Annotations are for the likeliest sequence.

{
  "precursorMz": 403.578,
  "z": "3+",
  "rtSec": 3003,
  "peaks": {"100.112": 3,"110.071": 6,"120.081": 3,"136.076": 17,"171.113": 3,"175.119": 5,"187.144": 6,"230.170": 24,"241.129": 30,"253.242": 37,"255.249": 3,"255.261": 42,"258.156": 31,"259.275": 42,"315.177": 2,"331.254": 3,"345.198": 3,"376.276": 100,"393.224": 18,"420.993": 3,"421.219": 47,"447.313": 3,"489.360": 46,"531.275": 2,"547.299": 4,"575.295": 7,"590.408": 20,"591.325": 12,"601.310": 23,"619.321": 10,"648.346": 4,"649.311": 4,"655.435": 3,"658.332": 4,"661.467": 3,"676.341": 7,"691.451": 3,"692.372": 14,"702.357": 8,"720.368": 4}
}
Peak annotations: 376.28 (y1), 489.36 (y2), 590.41 (y3), 691.45 (y4), 258.16 (b2), 421.22 (b3), 619.32 (b5), 720.37 (b6), 241.13 (b2-NH3), 601.31 (b5-H2O), 702.36 (b6-H2O), 393.22 (a3), 591.33 (a5), 692.37 (a6), 136.08 (Y immonium), 230.17 (intact tag)
Top hit: TRYPTTLK[TMT6plex] [confident]
Modified residues: a TMT 6/10/11-plex tag on K8 | Chemical formula: C52[13C]4H94N13[15N]O15 | Theoretical neutral mass: 1207.7128 Da | Explained intensity: 67% | Precursor neutral mass: 1207.712 Da | Order not shown by the fragments: T1-R2

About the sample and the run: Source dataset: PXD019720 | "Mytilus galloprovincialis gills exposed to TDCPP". Sample: Mytilus galloprovincialis. Sample conditions: run type: fraction series; material: gills; mixed conditions: control, solvent control (acetone) and TDCPP 10 µg/L at 7 and 28 days; extract: high pH reversed-phase peptide fraction; fraction: fraction 4. Proteins were subjected to digestion with trypsin. Spectrometer: LTQ Orbitrap Elite.